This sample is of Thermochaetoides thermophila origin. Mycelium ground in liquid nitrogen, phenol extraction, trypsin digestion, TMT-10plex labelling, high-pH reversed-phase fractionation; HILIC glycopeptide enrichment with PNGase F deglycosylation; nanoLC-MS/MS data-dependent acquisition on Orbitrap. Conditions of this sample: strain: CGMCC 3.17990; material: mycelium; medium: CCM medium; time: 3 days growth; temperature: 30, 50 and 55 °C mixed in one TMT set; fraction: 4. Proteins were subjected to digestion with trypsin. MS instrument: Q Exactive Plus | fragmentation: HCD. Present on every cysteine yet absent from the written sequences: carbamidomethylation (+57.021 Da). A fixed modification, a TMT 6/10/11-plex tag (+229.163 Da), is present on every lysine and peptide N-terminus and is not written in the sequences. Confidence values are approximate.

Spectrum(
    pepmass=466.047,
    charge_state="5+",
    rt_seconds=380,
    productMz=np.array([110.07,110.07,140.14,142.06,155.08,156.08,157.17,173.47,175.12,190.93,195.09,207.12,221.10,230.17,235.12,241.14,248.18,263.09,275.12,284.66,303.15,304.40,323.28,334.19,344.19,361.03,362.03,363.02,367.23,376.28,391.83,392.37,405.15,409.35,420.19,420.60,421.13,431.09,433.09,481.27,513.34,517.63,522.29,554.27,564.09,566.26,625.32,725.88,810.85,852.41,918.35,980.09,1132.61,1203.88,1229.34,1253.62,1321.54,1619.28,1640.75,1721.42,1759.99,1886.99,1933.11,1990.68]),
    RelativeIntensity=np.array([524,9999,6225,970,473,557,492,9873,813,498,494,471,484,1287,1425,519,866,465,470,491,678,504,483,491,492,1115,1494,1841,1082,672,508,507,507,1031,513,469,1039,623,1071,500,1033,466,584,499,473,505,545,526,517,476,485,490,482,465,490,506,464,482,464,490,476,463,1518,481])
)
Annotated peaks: 376.28 (y(1) +K), 513.34 (y(2) +H), 522.29 (y(6)++), 725.88 (y(10)++), 367.23 (b(1) +H), 481.27 (b(2) +N), 241.14 (b(2)++), 284.66 (b(3)++ +S), 625.32 (b(4) +G), 110.07 (imm(H)), 230.17 (tag ion)
Proposed peptides:
1) HNSGPGPAAQHHQHQHK	99%
Bond coverage: 8 of 16 | Source protein: Swiss Army Knife RNA repair protein HAD domain-containing protein (CTHT_0048850, G0SB46) | Taxon: Chaetomium thermophilum | Observed mass: 2325.199 Da